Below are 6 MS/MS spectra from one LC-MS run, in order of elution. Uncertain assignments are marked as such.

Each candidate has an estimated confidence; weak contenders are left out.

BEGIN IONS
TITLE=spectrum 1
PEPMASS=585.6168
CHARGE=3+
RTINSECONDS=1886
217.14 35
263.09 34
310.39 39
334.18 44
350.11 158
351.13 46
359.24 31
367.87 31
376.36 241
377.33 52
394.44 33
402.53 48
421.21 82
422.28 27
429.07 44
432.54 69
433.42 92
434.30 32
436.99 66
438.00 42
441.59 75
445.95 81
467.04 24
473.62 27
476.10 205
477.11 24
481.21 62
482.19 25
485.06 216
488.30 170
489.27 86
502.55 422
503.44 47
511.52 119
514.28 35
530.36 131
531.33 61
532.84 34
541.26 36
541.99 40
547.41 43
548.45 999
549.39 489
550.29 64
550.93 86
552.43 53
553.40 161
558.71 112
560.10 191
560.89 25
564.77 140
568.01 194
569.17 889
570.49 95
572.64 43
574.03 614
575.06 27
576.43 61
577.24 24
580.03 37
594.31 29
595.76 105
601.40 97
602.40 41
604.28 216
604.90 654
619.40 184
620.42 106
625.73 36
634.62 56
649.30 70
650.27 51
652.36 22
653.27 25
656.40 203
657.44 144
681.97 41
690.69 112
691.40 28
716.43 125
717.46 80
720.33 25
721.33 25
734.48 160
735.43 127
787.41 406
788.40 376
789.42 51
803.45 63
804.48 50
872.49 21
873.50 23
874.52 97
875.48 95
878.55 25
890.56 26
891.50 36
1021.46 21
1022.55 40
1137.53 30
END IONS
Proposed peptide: [TMT6plex]-EEPAMSM[Oxidation]DAN[Deamidated]GK[TMT6plex]
Certainty: 0.50
Next best: [TMT6plex]-EEPAM[Oxidation]SMDAN[Deamidated]GK[TMT6plex] 0.45
Annotated peaks for the leading candidate: 359.24 = b1+, 376.36 = y1+, 377.33 = y1+ 13C, 433.42 = y2+, 434.30 = y2+ 13C, 485.06 = y7++, 488.30 = b2+, 502.55 = b7-H2O++, 511.52 = b7++, 530.36 = y3-H2O+, 548.45 = y3+, 549.39 = y3+ 13C, 569.17 = b8++, 601.40 = y4-H2O+, 604.28 = b9++, 619.40 = y4+, 656.40 = b4+, 716.43 = y5-H2O+, 734.48 = y5+, 787.41 = b5+, 874.52 = b6+, 1021.46 = b7+

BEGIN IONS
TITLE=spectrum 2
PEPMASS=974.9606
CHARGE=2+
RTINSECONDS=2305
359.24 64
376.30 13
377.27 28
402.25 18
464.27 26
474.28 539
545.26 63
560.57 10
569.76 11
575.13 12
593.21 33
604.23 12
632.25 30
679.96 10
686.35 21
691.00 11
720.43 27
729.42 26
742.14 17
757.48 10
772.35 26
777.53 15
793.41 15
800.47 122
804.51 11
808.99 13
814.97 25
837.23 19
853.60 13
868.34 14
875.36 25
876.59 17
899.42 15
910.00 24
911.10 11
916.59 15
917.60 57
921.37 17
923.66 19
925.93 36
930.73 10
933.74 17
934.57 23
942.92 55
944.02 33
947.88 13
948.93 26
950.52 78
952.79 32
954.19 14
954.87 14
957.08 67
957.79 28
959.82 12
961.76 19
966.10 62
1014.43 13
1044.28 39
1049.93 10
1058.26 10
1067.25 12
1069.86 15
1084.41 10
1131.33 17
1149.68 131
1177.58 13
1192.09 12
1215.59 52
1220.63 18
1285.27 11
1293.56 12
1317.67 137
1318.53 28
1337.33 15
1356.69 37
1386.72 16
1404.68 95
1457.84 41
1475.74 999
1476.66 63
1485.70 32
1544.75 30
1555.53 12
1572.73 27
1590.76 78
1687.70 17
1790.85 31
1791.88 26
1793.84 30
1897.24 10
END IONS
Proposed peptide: [TMT6plex]-EN[Deamidated]ASPAPGTTAEEAMSR
Certainty: 0.98
Annotated peaks: 359.24 = b1+, 464.27 = y4+, 474.28 = b2+, 545.26 = b3+, 593.21 = y5+, 632.25 = b4+, 729.42 = b5+, 772.35 = a6+, 793.41 = y7+, 800.47 = b6+, 966.10 = parent-H2O++, 1149.68 = y11+, 1317.67 = y13+, 1318.53 = y13+ 13C, 1356.69 = b12+, 1404.68 = y14+, 1475.74 = y15+, 1476.66 = y15+ 13C, 1485.70 = b13+, 1572.73 = y16-H2O+, 1590.76 = y16+

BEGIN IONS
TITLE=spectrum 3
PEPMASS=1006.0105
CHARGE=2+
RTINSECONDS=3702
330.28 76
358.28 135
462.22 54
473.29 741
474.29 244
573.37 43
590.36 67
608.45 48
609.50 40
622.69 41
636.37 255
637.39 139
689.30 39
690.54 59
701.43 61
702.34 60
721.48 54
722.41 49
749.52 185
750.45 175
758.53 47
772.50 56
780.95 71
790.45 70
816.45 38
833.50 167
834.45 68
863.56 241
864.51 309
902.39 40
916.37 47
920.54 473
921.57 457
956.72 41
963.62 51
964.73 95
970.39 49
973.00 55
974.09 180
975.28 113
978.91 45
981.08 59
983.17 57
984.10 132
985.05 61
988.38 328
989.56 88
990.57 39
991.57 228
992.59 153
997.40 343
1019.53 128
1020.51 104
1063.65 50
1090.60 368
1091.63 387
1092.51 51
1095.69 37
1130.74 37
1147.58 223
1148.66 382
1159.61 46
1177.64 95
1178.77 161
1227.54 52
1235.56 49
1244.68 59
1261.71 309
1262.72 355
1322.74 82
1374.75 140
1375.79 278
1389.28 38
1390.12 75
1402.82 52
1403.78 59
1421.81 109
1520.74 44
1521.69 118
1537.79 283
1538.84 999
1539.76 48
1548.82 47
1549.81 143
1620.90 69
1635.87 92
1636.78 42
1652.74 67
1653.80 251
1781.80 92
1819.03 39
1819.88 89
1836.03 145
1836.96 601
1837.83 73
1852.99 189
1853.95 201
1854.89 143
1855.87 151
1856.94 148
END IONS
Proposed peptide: [TMT6plex]-QDYLN[Deamidated]GAVSGSVQATDR
Certainty: 0.90
Annotated peaks: 330.28 = a1+, 358.28 = b1+, 462.22 = y4+, 473.29 = b2+, 474.29 = b2+ 13C, 573.37 = y5-NH3+, 590.36 = y5+, 608.45 = a3+, 636.37 = b3+, 637.39 = b3+ 13C, 689.30 = y6+, 721.48 = a4+, 749.52 = b4+, 758.53 = y7-H2O+, 816.45 = y8-NH3+, 833.50 = y8+, 834.45 = y8+ 13C, 864.51 = b5+, 920.54 = y9+, 992.59 = b7+, 997.40 = parent-H2O++, 1019.53 = y10+, 1020.51 = y10+ 13C, 1063.65 = a8+, 1090.60 = y11+, 1091.63 = b8+, 1092.51 = b8+ 13C, 1147.58 = y12+, 1178.77 = b9+, 1235.56 = b10+, 1244.68 = y13-H2O+, 1262.72 = y13+, 1322.74 = b11+, 1375.79 = y14+, 1403.78 = b12-H2O+, 1421.81 = b12+, 1520.74 = y15-H2O+, 1538.84 = y15+, 1539.76 = y15+ 13C, 1549.81 = b13+, 1620.90 = b14+, 1635.87 = y16-H2O+, 1653.80 = y16+, 1819.03 = b16-H2O+, 1819.88 = b16-NH3+, 1836.96 = b16+, 1837.83 = b16+ 13C

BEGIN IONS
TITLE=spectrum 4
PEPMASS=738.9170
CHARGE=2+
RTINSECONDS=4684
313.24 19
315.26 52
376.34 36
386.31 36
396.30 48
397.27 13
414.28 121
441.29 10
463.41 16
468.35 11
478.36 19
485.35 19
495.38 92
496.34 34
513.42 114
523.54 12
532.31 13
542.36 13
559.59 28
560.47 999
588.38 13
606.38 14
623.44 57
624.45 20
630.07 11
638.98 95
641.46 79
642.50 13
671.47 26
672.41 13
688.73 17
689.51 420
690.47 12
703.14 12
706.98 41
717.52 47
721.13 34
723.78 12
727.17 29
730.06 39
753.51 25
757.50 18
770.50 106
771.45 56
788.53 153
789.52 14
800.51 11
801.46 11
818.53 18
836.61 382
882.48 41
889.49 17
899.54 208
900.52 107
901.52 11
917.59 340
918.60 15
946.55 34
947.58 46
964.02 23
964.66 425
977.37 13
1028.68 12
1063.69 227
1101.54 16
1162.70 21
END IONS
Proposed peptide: TVNVVQFEPSK[TMT6plex]
Certainty: 0.99
Annotated peaks: 315.26 = b3+, 376.34 = y1+, 386.31 = a4+, 396.30 = b4-H2O+, 414.28 = b4+, 495.38 = b5-H2O+, 513.42 = b5+, 560.47 = y3+, 623.44 = b6-H2O+, 638.98 = y9++, 641.46 = b6+, 642.50 = b6+ 13C, 671.47 = y4-H2O+, 672.41 = y4-H2O+ 13C, 689.51 = y4+, 690.47 = y4+ 13C, 730.06 = parent-H2O++, 770.50 = b7-H2O+, 788.53 = b7+, 789.52 = b7+ 13C, 836.61 = y5+, 899.54 = b8-H2O+, 917.59 = b8+, 918.60 = b8+ 13C, 946.55 = y6-H2O+, 947.58 = y6-NH3+, 964.66 = y6+, 1063.69 = y7+, 1162.70 = y8+

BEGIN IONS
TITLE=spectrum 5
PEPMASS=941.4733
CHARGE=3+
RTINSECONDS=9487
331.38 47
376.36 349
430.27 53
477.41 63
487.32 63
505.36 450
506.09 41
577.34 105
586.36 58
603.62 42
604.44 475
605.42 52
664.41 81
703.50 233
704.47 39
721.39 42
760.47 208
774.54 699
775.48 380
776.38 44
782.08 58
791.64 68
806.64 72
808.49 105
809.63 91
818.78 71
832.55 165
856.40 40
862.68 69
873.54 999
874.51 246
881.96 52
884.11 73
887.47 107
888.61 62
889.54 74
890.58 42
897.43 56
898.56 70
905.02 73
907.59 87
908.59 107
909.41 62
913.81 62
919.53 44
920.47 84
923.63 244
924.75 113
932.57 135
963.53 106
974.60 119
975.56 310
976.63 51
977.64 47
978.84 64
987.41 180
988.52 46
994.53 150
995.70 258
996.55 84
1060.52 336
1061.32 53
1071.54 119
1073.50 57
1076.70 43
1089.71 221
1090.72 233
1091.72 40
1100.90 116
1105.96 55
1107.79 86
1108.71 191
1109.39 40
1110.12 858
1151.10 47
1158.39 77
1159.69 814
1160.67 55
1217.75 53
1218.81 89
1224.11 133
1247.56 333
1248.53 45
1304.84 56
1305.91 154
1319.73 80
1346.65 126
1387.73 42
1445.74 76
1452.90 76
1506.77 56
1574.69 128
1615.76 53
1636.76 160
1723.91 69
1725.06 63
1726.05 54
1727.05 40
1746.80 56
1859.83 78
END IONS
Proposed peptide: [TMT6plex]-EQN[Deamidated]SALPTSSQDEELMEVVEK[TMT6plex]
Certainty: 0.60
Next best: [TMT6plex]-EQ[Deamidated]NSALPTSSQDEELMEVVEK[TMT6plex] 0.30
Annotated peaks for the leading candidate: 376.36 = y1+, 505.36 = y2+, 586.36 = y3-H2O+, 604.44 = y3+, 605.42 = y3+ 13C, 703.50 = y4+, 704.47 = y4+ 13C, 760.47 = b5+, 832.55 = y5+, 856.40 = b6-NH3+, 873.54 = b6+, 874.51 = b6+ 13C, 963.53 = y6+, 975.56 = y15++, 1060.52 = b17++, 1071.54 = b8+, 1076.70 = y7+, 1110.12 = b18++, 1159.69 = b19++, 1746.80 = b14+, 1859.83 = b15+

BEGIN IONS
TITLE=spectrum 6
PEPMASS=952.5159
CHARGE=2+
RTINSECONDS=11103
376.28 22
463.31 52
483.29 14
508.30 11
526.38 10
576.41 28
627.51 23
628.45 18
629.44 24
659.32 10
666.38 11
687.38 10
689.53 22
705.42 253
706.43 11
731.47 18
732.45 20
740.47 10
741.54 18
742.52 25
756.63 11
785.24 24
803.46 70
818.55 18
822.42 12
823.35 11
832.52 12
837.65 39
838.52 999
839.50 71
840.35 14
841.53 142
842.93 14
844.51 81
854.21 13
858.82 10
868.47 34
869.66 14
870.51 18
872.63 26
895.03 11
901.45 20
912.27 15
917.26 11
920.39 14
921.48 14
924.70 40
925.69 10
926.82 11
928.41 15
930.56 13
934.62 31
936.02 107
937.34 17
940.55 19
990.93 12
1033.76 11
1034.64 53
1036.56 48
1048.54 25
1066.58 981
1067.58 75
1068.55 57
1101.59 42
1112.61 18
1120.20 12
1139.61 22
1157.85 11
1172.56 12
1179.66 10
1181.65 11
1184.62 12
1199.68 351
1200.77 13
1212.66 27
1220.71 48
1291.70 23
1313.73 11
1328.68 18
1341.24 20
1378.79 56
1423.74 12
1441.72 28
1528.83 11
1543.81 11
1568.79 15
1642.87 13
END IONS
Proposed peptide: ESPLVSAWSEELISK[TMT6plex]
Certainty: 0.75
Next best: ESPLVSAWSELEISK[TMT6plex] 0.15
Annotated peaks for the leading candidate: 376.28 = y1+, 463.31 = y2+, 576.41 = y3+, 689.53 = y4+, 844.51 = y13++, 1034.64 = y7+, 1220.71 = y8+, 1291.70 = y9+, 1378.79 = y10+, 1441.72 = b13+

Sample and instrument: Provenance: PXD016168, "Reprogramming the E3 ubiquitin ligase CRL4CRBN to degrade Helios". The sample analysed here came from Homo sapiens. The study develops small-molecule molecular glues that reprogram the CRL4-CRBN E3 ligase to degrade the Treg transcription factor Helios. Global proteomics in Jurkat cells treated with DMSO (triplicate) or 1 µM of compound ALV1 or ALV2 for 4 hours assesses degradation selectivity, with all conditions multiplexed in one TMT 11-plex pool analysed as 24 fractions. Recorded for this sample: run type: fraction series; strain: Jurkat; material: cells; health: T-cell acute lymphoblastic leukemia cell line; time: 4 hours; tmt channels: vehicle (DMSO) x3, ALV1 1 µM, ALV2 1 µM; fraction: 23. The proteins had been digested by trypsin. Fragmentation was carried out by CID, with Orbitrap Fusion Lumos as the instrument. MS2 resolution: low (0.5 m/z tolerance).